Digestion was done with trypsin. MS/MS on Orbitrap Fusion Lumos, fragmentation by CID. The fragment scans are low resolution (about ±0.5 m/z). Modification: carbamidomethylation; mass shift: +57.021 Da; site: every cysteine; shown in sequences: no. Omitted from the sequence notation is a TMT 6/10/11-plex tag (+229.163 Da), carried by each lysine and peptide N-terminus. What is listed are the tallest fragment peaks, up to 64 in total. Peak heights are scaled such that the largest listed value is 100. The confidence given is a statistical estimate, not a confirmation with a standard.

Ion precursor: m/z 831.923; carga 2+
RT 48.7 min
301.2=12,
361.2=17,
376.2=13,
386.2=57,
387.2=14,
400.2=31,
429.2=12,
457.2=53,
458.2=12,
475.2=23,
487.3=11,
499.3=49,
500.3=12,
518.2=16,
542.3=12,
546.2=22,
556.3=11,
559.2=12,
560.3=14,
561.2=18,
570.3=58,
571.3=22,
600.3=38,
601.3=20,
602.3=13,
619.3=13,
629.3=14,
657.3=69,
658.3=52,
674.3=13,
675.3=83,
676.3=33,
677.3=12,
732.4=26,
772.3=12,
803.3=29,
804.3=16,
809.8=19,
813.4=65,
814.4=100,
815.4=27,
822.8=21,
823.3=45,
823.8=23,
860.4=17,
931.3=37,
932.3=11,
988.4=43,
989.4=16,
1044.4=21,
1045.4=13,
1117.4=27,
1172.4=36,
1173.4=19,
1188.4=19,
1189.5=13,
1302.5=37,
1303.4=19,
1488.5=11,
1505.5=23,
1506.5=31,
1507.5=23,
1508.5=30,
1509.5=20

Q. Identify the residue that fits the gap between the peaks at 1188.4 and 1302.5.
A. The gap equals 114.1 and corresponds to asparagine (N), which has a residue mass of 114.0.

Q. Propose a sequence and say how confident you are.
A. MNAEQQLQSTQR
Estimated probability: 99%
Alternative assignments: none

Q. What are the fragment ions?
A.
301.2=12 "unassigned",
361.2=17 "b1",
376.2=13 "unassigned",
386.2=57 "unassigned",
387.2=14 "unassigned",
400.2=31 "unassigned",
429.2=12 "unassigned",
457.2=53 "unassigned",
458.2=12 "unassigned",
475.2=23 "b2",
487.3=11 "unassigned",
499.3=49 "unassigned",
500.3=12 "unassigned",
518.2=16 "a3",
542.3=12 "unassigned",
546.2=22 "b3",
556.3=11 "unassigned",
559.2=12 "y9^2",
560.3=14 "unassigned",
561.2=18 "unassigned",
570.3=58 "unassigned",
571.3=22 "unassigned",
600.3=38 "unassigned",
601.3=20 "unassigned",
602.3=13 "unassigned",
619.3=13 "y5",
629.3=14 "unassigned",
657.3=69 "unassigned",
658.3=52 "unassigned",
674.3=13 "unassigned",
675.3=83 "b4",
676.3=33 "b4 isotope",
677.3=12 "unassigned",
732.4=26 "y6",
772.3=12 "unassigned",
803.3=29 "b5",
804.3=16 "b5 isotope",
809.8=19 "unassigned",
813.4=65 "unassigned",
814.4=100 "unassigned",
815.4=27 "unassigned",
822.8=21 "unassigned",
823.3=45 "p-H2O^2",
823.8=23 "unassigned",
860.4=17 "y7",
931.3=37 "b6",
932.3=11 "b6 isotope",
988.4=43 "y8",
989.4=16 "y8 isotope",
1044.4=21 "b7",
1045.4=13 "b7 isotope",
1117.4=27 "y9",
1172.4=36 "b8",
1173.4=19 "b8 isotope",
1188.4=19 "y10",
1189.5=13 "y10 isotope",
1302.5=37 "y11",
1303.4=19 "y11 isotope",
1488.5=11 "b11",
1505.5=23 "unassigned",
1506.5=31 "unassigned",
1507.5=23 "unassigned",
1508.5=30 "unassigned",
1509.5=20 "unassigned"

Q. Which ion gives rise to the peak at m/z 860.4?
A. At m/z 860.4 the ion is y7, which denotes the last 7 residues (QLQSTQR), charge 1+.

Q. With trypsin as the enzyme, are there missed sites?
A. Missed cleavages: none.